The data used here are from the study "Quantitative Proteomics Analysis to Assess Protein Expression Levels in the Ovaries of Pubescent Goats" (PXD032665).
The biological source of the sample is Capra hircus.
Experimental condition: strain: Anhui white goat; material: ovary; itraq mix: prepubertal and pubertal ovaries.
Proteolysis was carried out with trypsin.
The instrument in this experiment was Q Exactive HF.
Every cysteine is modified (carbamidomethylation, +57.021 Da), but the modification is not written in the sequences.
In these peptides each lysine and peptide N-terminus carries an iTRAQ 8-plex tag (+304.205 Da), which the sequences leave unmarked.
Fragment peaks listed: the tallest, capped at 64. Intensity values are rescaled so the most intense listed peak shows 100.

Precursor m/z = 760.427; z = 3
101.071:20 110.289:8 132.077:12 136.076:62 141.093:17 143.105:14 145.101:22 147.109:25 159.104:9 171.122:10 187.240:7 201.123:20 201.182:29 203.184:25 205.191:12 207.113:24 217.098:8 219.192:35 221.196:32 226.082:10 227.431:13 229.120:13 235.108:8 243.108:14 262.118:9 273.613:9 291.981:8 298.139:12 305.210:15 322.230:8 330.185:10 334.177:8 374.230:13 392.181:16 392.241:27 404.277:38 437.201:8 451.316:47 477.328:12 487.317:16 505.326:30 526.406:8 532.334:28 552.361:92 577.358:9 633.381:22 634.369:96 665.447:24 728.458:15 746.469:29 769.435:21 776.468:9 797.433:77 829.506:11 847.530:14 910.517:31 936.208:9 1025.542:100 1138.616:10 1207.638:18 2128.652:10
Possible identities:
1) SLEYLDLSFNQITK (confidence 99%)
Share of listed intensity explained: 59%
Bond coverage: 10 of 13
Precursor neutral mass: 2278.259 Da
Order not shown by the fragments: S8-Q11
Ions assigned:
- b6, 1025.542
- b3, 634.369
- y2, 552.361
- b4, 797.433
- imm. Y, 136.076
- y1, 451.316
- b5, 910.517
- b2, 505.326
- b1, 392.241
- y3, 665.447
- int SF-CO, 207.113
- a4, 769.435
- int LS, 201.123
- imm. Q, 101.071
- b8-H2O, 1207.638
- b2-H2O, 487.317
- int YLD, 392.181
- whole tag, 305.210
- int NQ, 243.108
- a2, 477.328
- b7, 1138.616
- y4-NH3, 776.468
- int FN, 262.118
- int SF, 235.108
- int SF-H2O, 217.098